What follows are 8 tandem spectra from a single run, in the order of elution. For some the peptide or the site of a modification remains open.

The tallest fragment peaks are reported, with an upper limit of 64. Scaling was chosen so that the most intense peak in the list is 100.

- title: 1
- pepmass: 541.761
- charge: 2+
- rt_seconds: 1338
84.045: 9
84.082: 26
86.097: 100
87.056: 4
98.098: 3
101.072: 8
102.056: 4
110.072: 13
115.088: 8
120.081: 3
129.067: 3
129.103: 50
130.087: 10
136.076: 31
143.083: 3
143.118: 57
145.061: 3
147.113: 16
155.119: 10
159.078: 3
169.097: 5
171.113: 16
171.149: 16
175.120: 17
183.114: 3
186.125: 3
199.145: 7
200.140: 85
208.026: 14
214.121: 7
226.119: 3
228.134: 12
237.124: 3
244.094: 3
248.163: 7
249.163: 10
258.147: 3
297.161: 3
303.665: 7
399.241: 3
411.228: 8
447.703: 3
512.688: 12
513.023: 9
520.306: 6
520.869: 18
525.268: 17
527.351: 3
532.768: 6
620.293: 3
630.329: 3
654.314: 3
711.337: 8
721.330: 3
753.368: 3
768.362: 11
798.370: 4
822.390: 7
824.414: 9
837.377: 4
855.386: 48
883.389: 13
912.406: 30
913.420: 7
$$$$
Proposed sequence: GLGSGE[Carbamidomethyl]NYTK [0.70]
Matched peaks: immonium L/I at 86.097; a3+ at 200.140; a2+ at 143.118; y1-H2O+ at 129.103; y7+ at 855.386; immonium Y at 136.076; y8+ at 912.406; immonium K-NH3 at 84.082; y4+ at 525.268; b2+ at 171.113; y1+ at 147.113; b3+ at 228.134; y6+ at 768.362; y1-NH3+ at 130.087; y5+ at 711.337; y3+ at 411.228; y2+ at 248.163; immonium N at 87.056; y7-H2O+ at 837.377; y8-H2O++ at 447.703; b4-H2O+ at 297.161; internal-GS at 145.061; internal-GE[Carbamidomethyl] at 244.094; internal-LGS at 258.147

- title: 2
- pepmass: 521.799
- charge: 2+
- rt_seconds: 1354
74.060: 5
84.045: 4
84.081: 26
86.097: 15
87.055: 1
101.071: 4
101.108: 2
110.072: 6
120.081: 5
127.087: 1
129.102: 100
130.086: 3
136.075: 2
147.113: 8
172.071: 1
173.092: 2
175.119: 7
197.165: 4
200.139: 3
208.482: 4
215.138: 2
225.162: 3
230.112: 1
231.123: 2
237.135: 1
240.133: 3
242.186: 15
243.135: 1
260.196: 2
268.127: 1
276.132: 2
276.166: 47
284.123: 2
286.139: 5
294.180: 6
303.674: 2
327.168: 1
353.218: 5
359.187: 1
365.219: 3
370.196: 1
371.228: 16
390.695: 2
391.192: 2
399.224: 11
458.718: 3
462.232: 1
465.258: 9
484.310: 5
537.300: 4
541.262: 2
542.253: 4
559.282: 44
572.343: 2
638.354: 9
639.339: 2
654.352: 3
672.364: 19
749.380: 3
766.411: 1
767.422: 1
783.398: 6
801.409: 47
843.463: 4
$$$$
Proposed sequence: unassigned

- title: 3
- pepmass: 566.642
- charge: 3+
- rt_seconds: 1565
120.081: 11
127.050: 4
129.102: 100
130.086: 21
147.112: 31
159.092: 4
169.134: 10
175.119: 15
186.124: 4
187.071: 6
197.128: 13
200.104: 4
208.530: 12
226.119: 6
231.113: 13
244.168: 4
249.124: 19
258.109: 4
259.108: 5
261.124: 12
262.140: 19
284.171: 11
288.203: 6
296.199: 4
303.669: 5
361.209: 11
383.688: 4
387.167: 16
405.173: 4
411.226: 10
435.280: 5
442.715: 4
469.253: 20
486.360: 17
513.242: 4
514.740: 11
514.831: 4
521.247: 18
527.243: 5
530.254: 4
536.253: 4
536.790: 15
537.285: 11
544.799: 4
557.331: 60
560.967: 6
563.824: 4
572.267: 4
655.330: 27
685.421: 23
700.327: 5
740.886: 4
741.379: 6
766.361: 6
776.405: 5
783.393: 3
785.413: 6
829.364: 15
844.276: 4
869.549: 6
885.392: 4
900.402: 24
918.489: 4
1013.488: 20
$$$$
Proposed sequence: KAQEQ[Deamidated]AGDAIKPVVDK [0.55]; else KAQ[Deamidated]EQAGDAIKPVVDK [0.40]
The peaks do not settle the modification site.
Matched peaks, assuming the first: y1-H2O+ at 129.102; y5+ at 557.331; y1+ at 147.112; b9+ at 900.402; y6+ at 685.421; y1-NH3+ at 130.086; b10+ at 1013.488; y2+ at 262.140; b8+ at 829.364; y3+ at 361.209; internal-PVVD at 411.226; precursor-NH3+++ at 560.967; y8+ at 869.549; y15++ at 785.413; y14-NH3++ at 741.379; b15++ at 776.405; y8++ at 435.280; y14-H2O++ at 740.886; internal-PVV at 296.199; internal-Q[Deamidated]AG at 258.109

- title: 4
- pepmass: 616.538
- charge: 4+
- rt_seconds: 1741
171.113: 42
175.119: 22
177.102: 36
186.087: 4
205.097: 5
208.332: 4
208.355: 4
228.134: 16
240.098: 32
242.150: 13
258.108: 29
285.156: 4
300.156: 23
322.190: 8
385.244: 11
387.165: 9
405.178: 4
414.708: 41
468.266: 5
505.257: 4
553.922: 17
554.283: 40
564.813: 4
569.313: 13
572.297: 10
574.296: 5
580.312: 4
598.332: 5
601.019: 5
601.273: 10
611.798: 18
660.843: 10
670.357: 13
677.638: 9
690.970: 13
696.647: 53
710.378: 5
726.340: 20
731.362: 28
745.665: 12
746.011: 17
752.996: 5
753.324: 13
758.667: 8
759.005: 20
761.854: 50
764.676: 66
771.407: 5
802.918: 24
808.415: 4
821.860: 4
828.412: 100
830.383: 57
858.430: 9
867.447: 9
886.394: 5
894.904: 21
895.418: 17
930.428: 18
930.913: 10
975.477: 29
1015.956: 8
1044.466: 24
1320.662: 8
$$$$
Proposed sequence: AVGFGGNAEHANDDNNATRQTFR selected as M+1 [0.99]
Bonds covered: 13 of 22 | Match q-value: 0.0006
Matched peaks: y21+++ at 764.676; y14++ at 830.383; y19+++ at 696.647; y13++ at 761.854; b2+ at 171.113; y9++ at 554.283; internal-GF-CO at 177.102; y19++ at 1044.466; y1+ at 175.119; y15++ at 894.904; y12++ at 726.340; y16++ at 930.428; y10++ at 611.798; y14+++ at 553.922; b3+ at 228.134; y20+++ at 745.665; y18+++ at 677.638; y2+ at 322.190; y18++ at 1015.956; y15-NH3++ at 886.394; internal-GF at 205.097; internal-NA at 186.087

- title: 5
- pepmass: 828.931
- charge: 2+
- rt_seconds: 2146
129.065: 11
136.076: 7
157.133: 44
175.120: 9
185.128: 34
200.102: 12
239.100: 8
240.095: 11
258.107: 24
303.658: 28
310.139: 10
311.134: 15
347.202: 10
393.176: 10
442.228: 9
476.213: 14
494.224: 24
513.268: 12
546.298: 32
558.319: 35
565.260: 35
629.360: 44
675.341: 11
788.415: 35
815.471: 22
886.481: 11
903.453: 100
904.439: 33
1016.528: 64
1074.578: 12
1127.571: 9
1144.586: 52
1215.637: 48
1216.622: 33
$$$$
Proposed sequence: AIEQAQIDLEAQT[Formyl]AK [0.85]
Bonds covered: 8 of 14 | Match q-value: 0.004
Matched peaks: y8+ at 903.453; y9+ at 1016.528; y10+ at 1144.586; y11+ at 1215.637; a2+ at 157.133; y7+ at 788.415; b2+ at 185.128; y5+ at 546.298; internal-EQ at 258.107; internal-QA at 200.102; b5+ at 513.268; y6+ at 675.341; y10-NH3+ at 1127.571; b4+ at 442.228

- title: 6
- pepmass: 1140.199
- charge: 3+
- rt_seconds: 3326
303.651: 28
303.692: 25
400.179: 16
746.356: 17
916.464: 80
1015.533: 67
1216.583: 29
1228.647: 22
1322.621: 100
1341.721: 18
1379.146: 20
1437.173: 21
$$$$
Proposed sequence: SSATAEDLPDASFAGQQESYLNVVGIEDVLDR plus a sodium ion in place of a proton (+21.982 Da), site not determined [0.40]
Matched peaks: y24++ at 1322.621; y8+ at 916.464; y9+ at 1015.533; y22++ at 1216.583; y11+ at 1228.647; y25++ at 1379.146; y12+ at 1341.721; y6+ at 746.356; b5-H2O+ at 400.179

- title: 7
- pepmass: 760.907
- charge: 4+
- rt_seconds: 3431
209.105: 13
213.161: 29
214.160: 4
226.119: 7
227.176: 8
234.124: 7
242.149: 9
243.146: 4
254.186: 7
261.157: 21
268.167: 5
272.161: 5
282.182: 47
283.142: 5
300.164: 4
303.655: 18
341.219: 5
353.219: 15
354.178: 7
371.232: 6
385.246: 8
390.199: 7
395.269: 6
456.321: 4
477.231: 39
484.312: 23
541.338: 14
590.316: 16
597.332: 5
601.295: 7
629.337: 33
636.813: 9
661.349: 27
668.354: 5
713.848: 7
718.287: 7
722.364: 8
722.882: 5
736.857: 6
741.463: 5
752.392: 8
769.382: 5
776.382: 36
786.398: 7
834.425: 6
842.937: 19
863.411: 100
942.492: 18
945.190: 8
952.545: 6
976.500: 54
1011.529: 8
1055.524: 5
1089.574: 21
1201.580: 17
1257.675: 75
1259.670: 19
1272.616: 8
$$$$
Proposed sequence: LVSAIGNSAEMQAK[Carbamyl]QLVPAILSDALSENK [0.90]
Bonds covered: 20 of 28 | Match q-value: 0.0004
Matched peaks: y8+ at 863.411; y12+ at 1257.675; y9+ at 976.500; b3-H2O+ at 282.182; y4+ at 477.231; y7+ at 776.382; y12++ at 629.337; b2+ at 213.161; y6+ at 661.349; b5+ at 484.312; y10+ at 1089.574; y2+ at 261.157; b16++ at 842.937; b10+ at 942.492; b12+ at 1201.580; y5+ at 590.316; b4-H2O+ at 353.219; b6+ at 541.338; internal-QL at 242.149; b14++ at 722.364; internal-IL at 227.176; b13+ at 1272.616; internal-AILS at 385.246; b15++ at 786.398; y3+ at 390.199; b14-NH3++ at 713.848; b4+ at 371.232; b16-NH3++ at 834.425; internal-VPA at 268.167; b11-H2O+ at 1055.524; internal-SAI at 272.161; internal-QLV at 341.219; a5+ at 456.321; y2-H2O+ at 243.146

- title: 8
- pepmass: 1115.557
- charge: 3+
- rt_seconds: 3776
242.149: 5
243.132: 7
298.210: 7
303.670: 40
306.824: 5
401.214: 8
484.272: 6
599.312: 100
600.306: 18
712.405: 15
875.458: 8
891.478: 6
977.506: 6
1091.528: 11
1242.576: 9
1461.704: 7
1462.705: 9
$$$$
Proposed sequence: unassigned

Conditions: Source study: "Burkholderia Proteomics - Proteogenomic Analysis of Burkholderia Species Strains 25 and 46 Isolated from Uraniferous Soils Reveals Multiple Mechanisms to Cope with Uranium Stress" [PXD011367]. Source species: Burkholderia sp. H5.7(2011). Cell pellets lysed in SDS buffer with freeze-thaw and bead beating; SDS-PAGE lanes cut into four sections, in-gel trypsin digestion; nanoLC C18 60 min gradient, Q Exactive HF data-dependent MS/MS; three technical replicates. Digest: trypsin.